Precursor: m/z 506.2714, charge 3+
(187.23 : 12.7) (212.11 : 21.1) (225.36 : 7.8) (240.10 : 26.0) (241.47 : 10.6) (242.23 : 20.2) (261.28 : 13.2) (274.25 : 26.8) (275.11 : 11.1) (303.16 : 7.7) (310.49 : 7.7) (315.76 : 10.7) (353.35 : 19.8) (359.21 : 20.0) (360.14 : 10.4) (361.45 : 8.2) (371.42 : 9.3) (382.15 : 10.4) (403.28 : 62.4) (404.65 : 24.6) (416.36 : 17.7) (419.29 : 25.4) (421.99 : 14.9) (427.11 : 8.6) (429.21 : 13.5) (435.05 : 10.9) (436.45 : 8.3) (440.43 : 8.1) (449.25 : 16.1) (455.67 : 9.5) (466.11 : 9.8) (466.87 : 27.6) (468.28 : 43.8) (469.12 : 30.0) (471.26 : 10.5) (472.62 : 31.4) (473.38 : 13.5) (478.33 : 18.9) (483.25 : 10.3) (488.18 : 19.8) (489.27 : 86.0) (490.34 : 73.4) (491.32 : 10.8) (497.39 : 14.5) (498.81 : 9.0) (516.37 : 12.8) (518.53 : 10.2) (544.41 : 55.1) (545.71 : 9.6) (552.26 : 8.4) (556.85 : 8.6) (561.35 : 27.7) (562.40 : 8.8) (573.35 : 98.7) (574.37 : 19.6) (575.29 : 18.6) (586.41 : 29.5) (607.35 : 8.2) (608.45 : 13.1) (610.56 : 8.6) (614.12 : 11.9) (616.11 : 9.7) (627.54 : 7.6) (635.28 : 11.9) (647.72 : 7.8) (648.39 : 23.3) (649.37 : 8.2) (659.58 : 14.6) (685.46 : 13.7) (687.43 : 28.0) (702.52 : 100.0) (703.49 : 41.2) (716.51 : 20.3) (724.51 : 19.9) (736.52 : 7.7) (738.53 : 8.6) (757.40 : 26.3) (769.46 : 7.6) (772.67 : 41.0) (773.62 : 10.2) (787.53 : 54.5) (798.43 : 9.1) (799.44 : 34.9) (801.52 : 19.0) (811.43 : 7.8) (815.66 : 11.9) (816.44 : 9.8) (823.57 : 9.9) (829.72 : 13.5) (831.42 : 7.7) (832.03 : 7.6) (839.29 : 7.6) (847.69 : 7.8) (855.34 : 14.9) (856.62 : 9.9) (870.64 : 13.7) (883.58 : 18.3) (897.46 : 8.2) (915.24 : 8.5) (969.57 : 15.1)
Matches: {"LKESQTQEGIEVR": "99%"}
Explained intensity: 22%
Bonds covered: 7 of 12
From protein: DNA helicase (101738312, A0A8R2AKE5)
Protein positions: 300-312
Measured neutral mass: 1515.792 Da
Stretches of unproven order: L1-K2, E3-Q5, Q7-E8, V12-R13
Matched peaks: 242.23 b2, 274.25 y2, 403.28 y3, 472.62 b8++, 516.37 y4, 573.35 y5, 574.37 y5 13C, 586.41 b5, 687.43 b6, 702.52 y12++ or y6

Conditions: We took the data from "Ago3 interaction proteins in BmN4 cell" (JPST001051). organism=Bombyx mori. The study looks for proteins that co-immunoprecipitate with the PIWI protein Ago3 in silkworm BmN4 cells, to find a Vasa-like helicase acting in piRNA ping-pong amplification. Lysates prepared with or without 1 mM EDTA were immunoprecipitated with anti-Ago3 antibody and the bound proteins were identified by mass spectrometry. Experimental condition: strain: BmN4; material: cell lysate; extract: anti-Ago3 immunoprecipitate. Proteins were digested with trypsin. Acquisition details: instrument LTQ Orbitrap Velos, fragmentation CID. Low-resolution MS/MS; allow 0.5 m/z on fragment masses.